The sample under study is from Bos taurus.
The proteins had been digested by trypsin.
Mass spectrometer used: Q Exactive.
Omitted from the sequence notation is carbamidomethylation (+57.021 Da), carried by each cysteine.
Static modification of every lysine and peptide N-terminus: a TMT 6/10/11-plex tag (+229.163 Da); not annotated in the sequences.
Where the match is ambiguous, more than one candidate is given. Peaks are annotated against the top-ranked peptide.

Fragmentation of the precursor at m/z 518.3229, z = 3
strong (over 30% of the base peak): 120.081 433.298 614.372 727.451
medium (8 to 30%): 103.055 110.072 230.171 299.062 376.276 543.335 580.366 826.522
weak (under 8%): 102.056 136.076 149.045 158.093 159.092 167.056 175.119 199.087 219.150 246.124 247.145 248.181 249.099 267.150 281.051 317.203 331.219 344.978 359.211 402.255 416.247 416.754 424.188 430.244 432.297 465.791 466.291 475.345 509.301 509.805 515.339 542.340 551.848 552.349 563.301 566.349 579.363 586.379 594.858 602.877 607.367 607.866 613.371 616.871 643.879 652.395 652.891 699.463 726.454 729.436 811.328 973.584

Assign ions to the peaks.
y1 376.276, y2 433.298, y3 580.366, b1 359.211, b2 430.244, b3 543.335, b4 614.372, b5 727.451, b6 826.522, b7 973.584, a1 331.219, a2 402.255, a3 515.339, a4 586.379, a5 699.463, internal VF-CO 219.150, internal VF 247.145, immonium E 102.056, immonium F 120.081, cleaved tag 230.171

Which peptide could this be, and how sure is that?
  EALAIVFFGK (very high)

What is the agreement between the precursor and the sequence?
Referenced to the computed m/z of 518.3216, the error is +2.5 ppm.